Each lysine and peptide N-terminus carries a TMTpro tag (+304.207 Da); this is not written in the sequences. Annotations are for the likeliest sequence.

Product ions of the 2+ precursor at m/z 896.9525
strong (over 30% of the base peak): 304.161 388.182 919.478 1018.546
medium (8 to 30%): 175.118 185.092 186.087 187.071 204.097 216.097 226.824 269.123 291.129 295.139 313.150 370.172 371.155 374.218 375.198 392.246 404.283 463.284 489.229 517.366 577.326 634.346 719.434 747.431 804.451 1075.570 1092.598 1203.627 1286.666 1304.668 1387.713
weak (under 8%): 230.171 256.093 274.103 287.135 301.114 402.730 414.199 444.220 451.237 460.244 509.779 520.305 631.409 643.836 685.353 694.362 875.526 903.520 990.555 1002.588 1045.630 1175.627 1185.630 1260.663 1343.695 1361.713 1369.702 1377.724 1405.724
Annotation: y2 at 204.10, y3 at 291.13, y4 at 388.18, y5 at 489.23, b1 at 392.25, b2 at 463.28, b3 at 520.31, b4 at 577.33, b5 at 634.35, b6 at 747.43, b7 at 804.45, b8 at 919.48, b9 at 1018.55, b10 at 1075.57, b11 at 1203.63, b12 at 1304.67, b13 at 1405.72, y2-H2O at 186.09, y2-NH3 at 187.07, y3-NH3 at 274.10, y4-H2O at 370.17, y4-NH3 at 371.16, b12-H2O at 1286.67, b13-H2O at 1387.71, a6 at 719.43, a9 at 990.56, a11 at 1175.63, a13 at 1377.72, int PS at 185.09, int SQ at 216.10, int GQT-H2O at 269.12, int GQT at 287.14, int PSQ-H2O at 295.14, int PSQ at 313.15, int TPSQ at 414.20
Candidate: SAGGGLGDVGQTTPSQG - 0.99
Chemical formula: C67[13C]7H122N20[15N]2O29 | Share of listed intensity explained: 73% | Bond coverage: 15 of 16 | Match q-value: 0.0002 | From protein: Membrane protein containing HD superfamily hydrolase domain (Bd1486, Q6MMY4)

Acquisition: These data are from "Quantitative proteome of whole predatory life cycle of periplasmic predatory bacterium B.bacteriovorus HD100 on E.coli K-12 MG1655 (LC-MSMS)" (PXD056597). Sample: Bdellovibrio bacteriovorus HD100. The protease used was trypsin. Instrument | Orbitrap Fusion Lumos.